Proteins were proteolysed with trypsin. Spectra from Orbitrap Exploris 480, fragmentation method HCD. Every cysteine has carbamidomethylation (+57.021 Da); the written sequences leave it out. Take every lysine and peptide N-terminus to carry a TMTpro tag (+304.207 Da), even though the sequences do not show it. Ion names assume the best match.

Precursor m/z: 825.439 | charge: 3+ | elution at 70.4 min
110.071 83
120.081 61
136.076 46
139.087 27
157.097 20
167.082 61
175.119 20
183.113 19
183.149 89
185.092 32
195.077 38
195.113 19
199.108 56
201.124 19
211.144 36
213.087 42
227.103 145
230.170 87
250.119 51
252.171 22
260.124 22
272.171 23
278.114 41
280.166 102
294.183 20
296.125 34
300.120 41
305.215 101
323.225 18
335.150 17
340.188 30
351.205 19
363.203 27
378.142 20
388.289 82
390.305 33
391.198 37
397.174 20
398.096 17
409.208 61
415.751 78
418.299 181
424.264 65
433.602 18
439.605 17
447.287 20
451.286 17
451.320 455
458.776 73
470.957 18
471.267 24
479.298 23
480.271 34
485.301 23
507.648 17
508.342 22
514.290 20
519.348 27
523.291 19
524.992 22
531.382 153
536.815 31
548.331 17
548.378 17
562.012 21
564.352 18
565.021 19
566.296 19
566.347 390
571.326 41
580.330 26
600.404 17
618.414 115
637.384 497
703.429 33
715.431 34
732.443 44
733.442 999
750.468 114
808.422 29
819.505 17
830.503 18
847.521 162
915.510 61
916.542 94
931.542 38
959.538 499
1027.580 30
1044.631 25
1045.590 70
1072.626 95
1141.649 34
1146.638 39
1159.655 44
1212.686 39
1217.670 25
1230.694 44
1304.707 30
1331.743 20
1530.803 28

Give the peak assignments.
y1 451.320, y2 566.347, y3 637.384, y4 750.468, y5 847.521, y5++ 424.264, b1 418.299, b2 531.382, b3 618.414, b4 733.442, b6 959.538, b7 1072.626, b8 1159.655, b9 1230.694, b10 1331.743, y2-H2O 548.331, y5-NH3++ 415.751, y6-H3PO4 916.542, y6-H3PO4++ 458.776, y7-H3PO4 1045.590, y7-H3PO4++ 523.291, y8-H3PO4 1146.638, y9-H3PO4 1217.670, y10-H3PO4 1304.707, b3-H2O 600.404, b4-H2O 715.431, b8-H2O 1141.649, b9-H2O 1212.686, a1 390.305, a6 931.542, a7 1044.631, LS-H2O internal 183.113, PL-CO internal 183.149, DP-CO internal 185.092, PE-CO internal 199.108, LS internal 201.124, PL internal 211.144, DP internal 213.087, PE internal 227.103, SAT internal 260.124, SDP internal 300.120, PEL internal 340.188, S(ph)PL internal 378.142, TES(ph) internal 398.096, intact tag 305.215

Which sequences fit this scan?
1. LLSDPELSATES(ph)PLADK, probability 0.99

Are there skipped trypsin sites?
There are none.

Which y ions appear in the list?
y1, y2, y3, y4 and y5.

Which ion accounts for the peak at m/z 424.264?
At m/z 424.264 the ion is y5++, which denotes the last 5 residues (PLADK), charge 2+.